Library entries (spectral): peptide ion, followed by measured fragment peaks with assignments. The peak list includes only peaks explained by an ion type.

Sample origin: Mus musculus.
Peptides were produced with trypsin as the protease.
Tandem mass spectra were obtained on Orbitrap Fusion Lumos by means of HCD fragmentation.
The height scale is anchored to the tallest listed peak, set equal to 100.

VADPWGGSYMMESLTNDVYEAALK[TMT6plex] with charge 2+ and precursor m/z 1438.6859
136.076 13 immonium Y
159.092 29 immonium W
185.092 6 int. DP-CO
201.123 6 int. SL
213.087 6 int. DP
230.170 46 cleaved tag
256.144 37 int. PW-CO
261.090 7 int. ME
284.139 48 int. PW
286.140 13 b3
301.129 6 int. WGG
329.145 6 int. NDV
341.161 19 int. PWG
376.276 100 y1
383.193 9 b4
398.182 23 int. PWGG
430.193 7 int. TNDV
485.215 10 int. PWGGS
489.360 50 y2
560.397 56 y3
626.294 8 b6
631.435 53 y4
648.278 9 int. PWGGSY
760.477 38 y5
770.350 6 b8
923.540 54 y6
1022.609 23 y7
1023.611 26 y7 M+1
1120.617 6 y8-NH3
1137.636 20 y8
1251.678 18 y9
1352.726 18 y10
1353.730 22 y10 M+1
1465.817 5 y11
1552.843 12 y12
1681.883 9 y13
1682.888 14 y13 M+1
Chance of being right: 0.99

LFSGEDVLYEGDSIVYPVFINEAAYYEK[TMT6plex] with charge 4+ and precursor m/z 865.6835
120.081 21 immonium F
136.076 98 immonium Y
169.134 25 int. PV-CO
197.129 34 int. PV
230.170 22 cleaved tag
233.165 21 a2
244.093 12 int. NE
261.124 9 int. YP
261.160 12 b2
265.119 6 int. YE-CO
293.114 13 int. YE
302.099 7 int. GED
315.130 11 int. NEA
344.197 41 int. PVF
360.192 8 int. VYP
376.276 70 y1
386.168 7 int. NEAA
389.131 13 int. SGED
457.282 11 int. PVFI
465.162 6 int. YEGD
487.309 9 y2-H2O
504.246 5 int. FINE
505.319 97 y2
507.261 8 int. YPVF
571.325 7 int. PVFIN
631.273 6 b6-H2O
649.283 9 b6
668.382 100 y3
700.367 12 int. PVFINE
720.357 6 a7
730.342 11 b7-H2O
748.352 21 b7
831.446 67 y4
843.432 7 b8-H2O
861.435 17 b8
902.483 47 y5
973.520 27 y6
1024.500 9 b9
1102.562 12 y7
1216.605 31 y8
1329.688 10 y9
1394.612 8 b13-H2O
1395.615 9 b13-H2O M+1
1412.625 6 b13
1476.757 8 y10
1477.760 10 y10 M+1
Chance of being right: 0.99

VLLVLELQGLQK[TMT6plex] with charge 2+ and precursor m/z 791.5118
185.165 53 a2
199.180 7 int. LL-CO
213.160 100 b2
215.139 6 int. LE-CO
227.175 14 int. LL
230.170 75 cleaved tag
242.149 7 int. LQ
243.134 20 int. LE
299.171 8 int. LQG
326.244 73 b3
342.202 24 int. VLE
356.218 7 int. LEL
376.275 76 y1
397.317 6 a4
425.312 12 b4
439.326 7 int. LLVL
455.286 24 int. LVLE
487.307 11 y2-NH3
504.334 49 y2
617.418 21 y3
674.439 97 y4
785.471 28 y5-NH3
802.497 49 y5
915.581 38 y6
1026.613 11 y7-H2O
1044.622 38 y7
1140.680 6 y8-NH3
1157.706 35 y8
Chance of being right: 0.99

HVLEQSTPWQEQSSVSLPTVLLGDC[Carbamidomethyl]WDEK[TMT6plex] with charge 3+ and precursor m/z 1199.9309
171.113 3 int. LG
181.097 16 int. TP-H2O
199.108 9 int. TP
209.140 15 a2
230.170 20 cleaved tag
237.135 19 b2
240.098 7 int. EQ-H2O
256.145 7 int. PW-CO
258.109 8 int. EQ
280.166 15 int. SLP-H2O
284.140 12 int. PW
298.176 15 int. SLP
332.208 11 b3-H2O
350.219 9 b3
371.193 3 int. LEQ
376.276 28 y1
383.265 7 int. VLLG
386.167 5 int. QEQ
411.261 12 int. LPTV
412.198 19 int. PWQ
479.262 14 b4
487.308 7 y2-H2O
505.319 45 y2
524.345 3 int. PTVLL
541.241 13 y6 2+
607.320 20 b5
620.346 22 y3
668.322 3 b11 2+
669.299 11 int. PWQEQ
676.342 7 b6-H2O
694.352 11 b6
756.331 7 int. PWQEQS
767.405 5 a7
775.866 4 b13 2+
777.390 37 b7-H2O
795.400 44 b7
806.425 18 y4
966.455 38 y5
1050.537 5 a9
1078.532 17 b9
1081.482 19 y6
1120.494 4 y7-H2O
1138.504 100 y7
1206.589 17 b10
1251.588 38 y8
1335.632 15 b11
1346.657 3 y9-H2O
1364.671 32 y9
1564.788 4 y11
1643.830 5 y12-H2O
1661.840 39 y12
Chance of being right: 0.99

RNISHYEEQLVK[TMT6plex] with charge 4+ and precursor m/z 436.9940
136.076 35 immonium Y
230.170 61 cleaved tag
295.662 5 b5-H2O 2+
304.667 20 b5 2+
376.276 100 y1
386.198 11 b6 2+
450.720 23 b7 2+
453.257 4 b4-H2O
471.267 16 b4
475.344 31 y2
501.244 6 int. ISHY
515.241 12 b8 2+
580.331 13 a5
608.326 47 b5
743.394 7 a6
771.389 7 b6
872.435 4 a7
900.431 6 b7
1001.478 4 a8
1029.471 6 b8
Chance of being right: 0.99

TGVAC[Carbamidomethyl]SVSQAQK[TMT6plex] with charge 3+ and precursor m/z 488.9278
133.043 6 immonium C(cam)
159.076 13 b2
159.113 6 int. SV-CO
187.108 4 int. SV
200.103 4 int. QA
216.098 12 int. SQ
230.170 26 cleaved tag
232.075 9 int. AC[Carbamidomethyl]
244.157 10 y2-NH3 2+
258.145 20 b3
274.140 4 int. SVS
287.135 4 int. SQA
301.097 9 int. AC[Carbamidomethyl]S-H2O
319.107 5 int. AC[Carbamidomethyl]S
329.182 11 b4
376.276 100 y1
486.324 8 y2-H2O
487.308 38 y2-NH3
504.335 73 y2
558.234 9 b6-H2O
558.345 7 y3-NH3
575.371 72 y3
576.245 10 b6
686.403 19 y4-NH3
703.430 9 y4
773.435 8 y5-NH3
790.462 20 y5
Chance of being right: 0.99